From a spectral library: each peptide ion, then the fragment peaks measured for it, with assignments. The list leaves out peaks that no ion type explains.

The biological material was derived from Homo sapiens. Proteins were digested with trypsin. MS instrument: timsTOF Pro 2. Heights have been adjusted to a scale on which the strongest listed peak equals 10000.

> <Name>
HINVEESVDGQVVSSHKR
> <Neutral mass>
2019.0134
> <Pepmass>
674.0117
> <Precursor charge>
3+
m/z	Intensity	label
396.185	1262	b7-H2O²⁺
406.741	909	y7²⁺
445.723	932	b8-H2O²⁺
540.743	1160	b10²⁺
593.296	3130	b5
614.335	6472	y5
654.323	3774	b12²⁺
668.332	2759	prec-NH3³⁺
713.406	10000	y6
722.348	4328	b6
782.366	938	b15-NH3²⁺
792.360	1442	b7-NH3
794.475	959	y7-H2O
812.474	5665	y7
850.900	1069	b16-NH3²⁺
885.432	2274	y16²⁺
890.431	4144	b8-H2O
908.437	3658	b8
923.506	1175	y8-NH3
997.549	2436	y9
1112.559	1564	y10
1208.578	1567	b11
1751.843	1894	y16-H2O
Confidence: 99%